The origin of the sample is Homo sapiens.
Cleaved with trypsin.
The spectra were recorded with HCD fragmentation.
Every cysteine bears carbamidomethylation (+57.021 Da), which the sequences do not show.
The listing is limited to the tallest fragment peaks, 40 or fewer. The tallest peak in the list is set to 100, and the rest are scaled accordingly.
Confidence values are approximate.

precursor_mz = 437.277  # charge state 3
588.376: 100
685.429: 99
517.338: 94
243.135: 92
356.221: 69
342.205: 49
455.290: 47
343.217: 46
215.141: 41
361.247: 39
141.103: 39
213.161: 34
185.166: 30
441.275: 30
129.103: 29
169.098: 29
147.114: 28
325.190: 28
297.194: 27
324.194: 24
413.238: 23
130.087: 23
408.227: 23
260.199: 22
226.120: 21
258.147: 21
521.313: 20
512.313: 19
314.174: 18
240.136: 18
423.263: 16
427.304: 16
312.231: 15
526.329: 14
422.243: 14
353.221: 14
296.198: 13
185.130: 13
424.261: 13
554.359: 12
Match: IELVVAPAGVTLK - secure
Modified residues: none
Theoretical neutral mass: 1308.8017 Da
Backbone bonds with an ion: 10 of 12
Protein: Inosine-5'-monophosphate dehydrogenase 1 (IMPDH1, P20839)
Protein positions: 183-195
Protein's organism: Homo sapiens
Observed mass: 1308.809 Da
Residues the ladder does not order: I1-E2, G9-V10
Ions assigned: 129.103: y1-H2O, 130.087: y1-NH3, 141.103: int AP-CO, 147.114: y1, 169.098: int AP, 185.166: int LV-CO, 213.161: int LV, 215.141: a2, 226.120: int PAG, 240.136: int APA, 243.135: b2, 258.147: int GVT, 260.199: y2, 312.231: int LVV, 324.194: int ELV-H2O, 325.190: int PAGV, 342.205: int ELV, 343.217: y7^2, 356.221: b3, 361.247: y3, 441.275: int ELVV, 455.290: b4, 517.338: y5, 554.359: b5, 588.376: y6, 685.429: y7